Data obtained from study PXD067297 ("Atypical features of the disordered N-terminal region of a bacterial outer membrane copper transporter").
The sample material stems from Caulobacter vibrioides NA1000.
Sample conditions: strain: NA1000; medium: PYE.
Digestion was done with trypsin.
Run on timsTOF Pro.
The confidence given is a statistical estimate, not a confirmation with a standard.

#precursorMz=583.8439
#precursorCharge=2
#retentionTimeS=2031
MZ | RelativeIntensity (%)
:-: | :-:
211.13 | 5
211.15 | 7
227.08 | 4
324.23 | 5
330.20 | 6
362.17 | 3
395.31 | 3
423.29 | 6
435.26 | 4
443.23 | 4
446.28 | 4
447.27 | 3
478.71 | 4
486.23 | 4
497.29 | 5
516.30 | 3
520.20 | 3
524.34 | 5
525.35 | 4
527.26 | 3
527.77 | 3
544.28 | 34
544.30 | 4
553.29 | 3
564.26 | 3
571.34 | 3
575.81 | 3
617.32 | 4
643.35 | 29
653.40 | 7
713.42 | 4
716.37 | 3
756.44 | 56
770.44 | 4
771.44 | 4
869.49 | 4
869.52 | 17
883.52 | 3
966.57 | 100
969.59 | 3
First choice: TVPLLVTNPGR (prob. 0.99)
Chemical formula: C52H91N15O15
Calculated monoisotopic mass: 1165.6819 Da
Precursor mass error: -7.4 ppm
Backbone bonds with an ion: 6 of 10
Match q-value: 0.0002
Measured neutral mass: 1165.673 Da
Order not fixed by the main ion series: T1-V2, N8-R11
Annotation: 211.15 [int. PL], 324.23 [int. PLL], 423.29 [int. VPLL], 435.26 [y8(2+)], 443.23 [y4], 524.34 [b5], 527.26 [y5-NH3], 544.28 [y5], 643.35 [y6], 756.44 [y7], 869.52 [y8], 966.57 [y9]